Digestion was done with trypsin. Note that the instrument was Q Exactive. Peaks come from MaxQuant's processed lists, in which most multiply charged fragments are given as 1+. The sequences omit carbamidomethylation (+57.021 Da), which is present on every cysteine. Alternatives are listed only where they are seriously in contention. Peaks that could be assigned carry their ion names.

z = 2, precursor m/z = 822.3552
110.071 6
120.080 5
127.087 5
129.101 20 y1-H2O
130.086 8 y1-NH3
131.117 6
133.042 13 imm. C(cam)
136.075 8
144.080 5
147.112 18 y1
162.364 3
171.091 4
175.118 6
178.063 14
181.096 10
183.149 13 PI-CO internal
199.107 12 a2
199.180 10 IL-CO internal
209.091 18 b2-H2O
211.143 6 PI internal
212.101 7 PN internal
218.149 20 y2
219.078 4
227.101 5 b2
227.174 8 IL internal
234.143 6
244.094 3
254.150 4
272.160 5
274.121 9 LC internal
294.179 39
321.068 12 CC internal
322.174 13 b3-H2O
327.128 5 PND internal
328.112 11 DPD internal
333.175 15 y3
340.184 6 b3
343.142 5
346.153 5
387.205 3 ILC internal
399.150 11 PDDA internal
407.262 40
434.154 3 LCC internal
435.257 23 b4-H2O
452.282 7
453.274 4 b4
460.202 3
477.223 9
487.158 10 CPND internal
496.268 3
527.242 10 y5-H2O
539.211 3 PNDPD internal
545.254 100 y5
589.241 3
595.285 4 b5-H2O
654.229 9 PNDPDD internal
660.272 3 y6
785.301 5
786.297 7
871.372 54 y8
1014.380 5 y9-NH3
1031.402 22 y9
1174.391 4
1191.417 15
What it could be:
1) EPILCCPNDPDDAK | 0.99
Calculated monoisotopic mass: 1642.6967 Da
Share of listed intensity explained: 67%
Bonds covered: 10 of 13
Residues the ladder does not order: E1-P2, P7-N8, P10-D11